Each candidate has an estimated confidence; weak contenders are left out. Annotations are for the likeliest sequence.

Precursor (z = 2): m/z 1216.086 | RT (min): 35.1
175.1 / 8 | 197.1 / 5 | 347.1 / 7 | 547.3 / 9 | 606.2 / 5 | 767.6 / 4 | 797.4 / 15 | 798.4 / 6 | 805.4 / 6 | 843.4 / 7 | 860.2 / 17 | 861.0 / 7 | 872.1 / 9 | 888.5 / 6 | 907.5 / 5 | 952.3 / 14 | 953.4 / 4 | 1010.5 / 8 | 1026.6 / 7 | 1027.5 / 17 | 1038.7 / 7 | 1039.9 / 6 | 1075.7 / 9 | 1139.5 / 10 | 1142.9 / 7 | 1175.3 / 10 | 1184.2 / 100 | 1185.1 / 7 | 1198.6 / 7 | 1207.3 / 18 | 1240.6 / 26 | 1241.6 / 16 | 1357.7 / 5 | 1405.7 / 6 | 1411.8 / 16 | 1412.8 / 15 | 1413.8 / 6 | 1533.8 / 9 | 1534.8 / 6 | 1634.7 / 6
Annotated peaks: 347.1 (y3 +EAK) | 547.3 (y5 +SL) | 797.4 (y7 +SY) | 1139.5 (y10 +QVD) | 805.4 (b7) | 952.3 (b8 +M[+15.9949]) | 1634.7 (b14) | 1142.9 (b20^2) | 197.1 (b2-NH3) | 1207.3 (prec-H2O^2) | 798.4 (y7+i) | 953.4 (b8+i)
Hits:
#1 GRPVTMYM[+15.9949]PKDQVDSYSLEAK - 80%
#2 GRPVTM[+15.9949]YMPKDQVDSYSLEAK - 10%
Localization is not certain.
Protein match: Echinoderm microtubule-associated protein-like 1 (Eml1, Q05BC3) | Residues: 192-212 | Taxon: Mus musculus | Observed mass: 2430.157 Da

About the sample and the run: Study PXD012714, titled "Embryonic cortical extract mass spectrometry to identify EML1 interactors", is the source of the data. The specimen is from Mus musculus. Sample conditions: strain: Swiss; material: embryonic cerebral cortex lysate; time: embryonic day 13.5; extract: Strep-Tactin pull-down, on-bead tryptic digest. The digesting enzyme was trypsin. Instrument: Orbitrap Fusion, HCD. Low-resolution MS/MS; allow 0.5 m/z on fragment masses.